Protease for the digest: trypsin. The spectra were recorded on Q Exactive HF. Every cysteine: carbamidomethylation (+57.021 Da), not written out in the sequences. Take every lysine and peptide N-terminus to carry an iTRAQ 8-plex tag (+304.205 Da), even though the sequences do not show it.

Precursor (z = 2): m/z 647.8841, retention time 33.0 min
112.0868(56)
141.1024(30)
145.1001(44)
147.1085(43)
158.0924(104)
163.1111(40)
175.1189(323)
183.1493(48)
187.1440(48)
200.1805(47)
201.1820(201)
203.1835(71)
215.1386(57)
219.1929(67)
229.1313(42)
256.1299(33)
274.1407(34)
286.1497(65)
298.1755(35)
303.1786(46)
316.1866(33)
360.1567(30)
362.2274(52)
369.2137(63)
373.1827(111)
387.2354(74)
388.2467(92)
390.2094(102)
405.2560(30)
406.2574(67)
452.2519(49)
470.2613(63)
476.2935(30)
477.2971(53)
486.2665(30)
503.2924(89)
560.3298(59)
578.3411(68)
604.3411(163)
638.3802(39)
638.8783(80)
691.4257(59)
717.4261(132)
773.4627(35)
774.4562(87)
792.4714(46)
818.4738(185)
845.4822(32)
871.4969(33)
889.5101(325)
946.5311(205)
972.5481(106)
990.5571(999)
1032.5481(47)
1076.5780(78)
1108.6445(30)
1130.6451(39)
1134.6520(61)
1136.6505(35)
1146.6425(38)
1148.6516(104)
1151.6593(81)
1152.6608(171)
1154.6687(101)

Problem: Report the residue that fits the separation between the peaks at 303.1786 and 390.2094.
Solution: The gap is 87.0308, which matches serine (S), residue mass 87.0320.

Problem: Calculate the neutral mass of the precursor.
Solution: 1293.754 Da; that is (m/z − 1.00728) times 2.

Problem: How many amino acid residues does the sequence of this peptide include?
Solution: 10 amino acid residues.

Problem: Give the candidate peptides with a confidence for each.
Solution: TATLTISGAR (99%)

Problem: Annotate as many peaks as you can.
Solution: 112.0868 is immonium R-NH3; 158.0924 is y1-NH3+; 175.1189 is y1+; 229.1313 is y2-NH3+; 286.1497 is y3-NH3+; 298.1755 is int. TLT-H2O; 303.1786 is y3+; 316.1866 is int. TLT; 373.1827 is y4-NH3+; 390.2094 is y4+; 406.2574 is b1+; 477.2971 is b2+; 486.2665 is y5-NH3+; 503.2924 is y5+; 560.3298 is b3-H2O+; 578.3411 is b3+; 604.3411 is y6+; 638.8783 is p-H2O++; 691.4257 is b4+; 717.4261 is y7+; 792.4714 is b5+; 818.4738 is y8+; 871.4969 is y9-H2O+; 889.5101 is y9+

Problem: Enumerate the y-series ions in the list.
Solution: y1, y3, y4, y5, y6, y7, y8 and y9.

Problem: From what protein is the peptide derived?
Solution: Immunoglobulin V-set domain-containing protein (A0A8C2RJW1), residues 95 to 104 (other genes whose proteins hold it: 4).

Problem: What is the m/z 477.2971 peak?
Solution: m/z 477.2971 corresponds to b2+, i.e. the first 2 residues (TA), charge 1+.